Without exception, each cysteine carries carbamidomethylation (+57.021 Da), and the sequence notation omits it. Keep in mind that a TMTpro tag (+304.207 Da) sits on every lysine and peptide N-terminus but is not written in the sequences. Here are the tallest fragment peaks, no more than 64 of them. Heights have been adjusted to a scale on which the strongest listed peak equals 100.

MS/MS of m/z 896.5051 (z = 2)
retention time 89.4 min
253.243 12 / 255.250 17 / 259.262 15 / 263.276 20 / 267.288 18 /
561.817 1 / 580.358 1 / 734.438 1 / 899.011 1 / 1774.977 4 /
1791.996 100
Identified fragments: y2 at 580.358 | b5 at 734.438 | precursor at 1791.996
Matches:
* GSSVVLYSDEK (prob. 60%)

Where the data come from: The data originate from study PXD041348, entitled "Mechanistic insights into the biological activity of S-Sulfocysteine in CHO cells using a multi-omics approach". The specimen is from Cricetulus griseus. Cell pellets lysed in RIPA, reduced/alkylated, on-bead trypsin digestion (KingFisher), TMTpro 16plex labeling, mixed, high-pH reversed-phase fractionation; nanoLC on Aurora C18 column with timsTOF Pro in DDA-PASEF positive mode. Conditions of this sample: run type: fraction series; strain: CHO-K1 GS; material: cells; extract: tryptic peptides, high pH reversed-phase fraction; fraction: fraction 3. Peptides were produced with trypsin as the protease. Data acquired on timsTOF Pro.